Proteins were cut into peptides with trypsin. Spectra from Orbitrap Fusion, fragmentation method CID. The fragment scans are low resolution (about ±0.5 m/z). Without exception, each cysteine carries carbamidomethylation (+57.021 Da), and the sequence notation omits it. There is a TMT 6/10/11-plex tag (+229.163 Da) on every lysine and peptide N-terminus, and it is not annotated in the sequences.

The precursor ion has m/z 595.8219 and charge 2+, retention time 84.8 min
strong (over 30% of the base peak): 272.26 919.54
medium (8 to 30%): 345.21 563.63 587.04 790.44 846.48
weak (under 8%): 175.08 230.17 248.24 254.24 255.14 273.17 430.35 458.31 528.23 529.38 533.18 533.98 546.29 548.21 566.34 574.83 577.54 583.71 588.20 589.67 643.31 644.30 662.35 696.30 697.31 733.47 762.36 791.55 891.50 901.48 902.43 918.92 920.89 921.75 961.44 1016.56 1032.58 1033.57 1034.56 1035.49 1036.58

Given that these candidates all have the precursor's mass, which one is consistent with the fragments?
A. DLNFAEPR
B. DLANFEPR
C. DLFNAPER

B = DLANFEPR.

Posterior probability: 0.99
Fragment assignments: 175.08 (y1); 254.24 (y2-18); 255.14 (y2-17); 272.26 (y2); 345.21 (b1); 430.35 (a2); 458.31 (b2); 529.38 (b3); 587.04 (parent-18(2+)); 643.31 (b4); 733.47 (y6); 762.36 (a5); 790.44 (b5); 791.55 (b5 13C); 846.48 (y7); 891.50 (a6); 901.48 (b6-18); 902.43 (b6-17); 919.54 (b6); 1016.56 (b7)